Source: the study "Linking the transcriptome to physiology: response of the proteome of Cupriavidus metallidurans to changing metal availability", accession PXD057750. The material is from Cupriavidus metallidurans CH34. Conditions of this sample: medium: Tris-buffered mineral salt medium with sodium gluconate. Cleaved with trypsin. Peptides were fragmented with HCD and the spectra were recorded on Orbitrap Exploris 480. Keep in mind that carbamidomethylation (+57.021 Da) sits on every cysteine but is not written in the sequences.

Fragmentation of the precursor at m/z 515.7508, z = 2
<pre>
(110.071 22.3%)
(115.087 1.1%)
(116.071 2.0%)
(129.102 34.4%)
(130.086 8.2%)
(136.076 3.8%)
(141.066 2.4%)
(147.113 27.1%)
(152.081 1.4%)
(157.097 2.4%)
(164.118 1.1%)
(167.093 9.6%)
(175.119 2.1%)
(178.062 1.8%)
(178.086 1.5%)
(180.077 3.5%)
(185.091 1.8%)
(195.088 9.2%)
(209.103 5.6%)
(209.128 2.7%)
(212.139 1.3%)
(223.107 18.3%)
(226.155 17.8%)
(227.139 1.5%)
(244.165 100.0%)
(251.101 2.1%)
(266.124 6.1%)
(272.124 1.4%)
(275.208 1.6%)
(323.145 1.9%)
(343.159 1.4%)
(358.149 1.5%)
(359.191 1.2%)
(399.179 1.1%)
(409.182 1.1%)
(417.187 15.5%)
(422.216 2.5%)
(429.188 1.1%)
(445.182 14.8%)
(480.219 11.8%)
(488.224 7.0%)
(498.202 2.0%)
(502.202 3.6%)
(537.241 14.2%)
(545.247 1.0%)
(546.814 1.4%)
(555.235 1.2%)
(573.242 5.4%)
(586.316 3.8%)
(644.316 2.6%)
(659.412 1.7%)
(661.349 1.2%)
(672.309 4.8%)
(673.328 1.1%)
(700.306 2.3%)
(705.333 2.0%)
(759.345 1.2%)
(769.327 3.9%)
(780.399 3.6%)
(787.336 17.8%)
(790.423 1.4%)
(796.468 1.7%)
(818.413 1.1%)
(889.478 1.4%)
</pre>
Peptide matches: {"SYGHAGVDPK": "secure"}
Mods: none; Molecular formula: C45H67N13O15; Matched intensity: 81%; Cleavages seen: 6 of 9; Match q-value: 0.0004; Neutral mass: 1029.487 Da
Fragment assignments: 110.07 [imm(H)]; 129.10 [y1-H2O]; 130.09 [y1-NH3]; 136.08 [imm(Y)]; 147.11 [y1]; 157.10 [int(GV)]; 167.09 [int(GH-CO)]; 195.09 [int(GH)]; 209.10 [int(HA)]; 223.11 [a2]; 226.16 [y2-H2O]; 227.14 [y2-NH3]; 244.17 [y2]; 251.10 [b2]; 266.12 [int(GHA)]; 272.12 [int(GVD)]; 323.15 [int(GHAG)]; 343.16 [int(AGVD)]; 358.15 [int(YGH)]; 359.19 [y3]; 417.19 [a4]; 429.19 [int(YGHA)]; 445.18 [b4]; 545.25 [a6]; 555.24 [b6-H2O]; 573.24 [b6]; 586.32 [y6]; 644.32 [a7]; 672.31 [b7]; 759.35 [a8]; 769.33 [b8-H2O]; 780.40 [y8]; 787.34 [b8]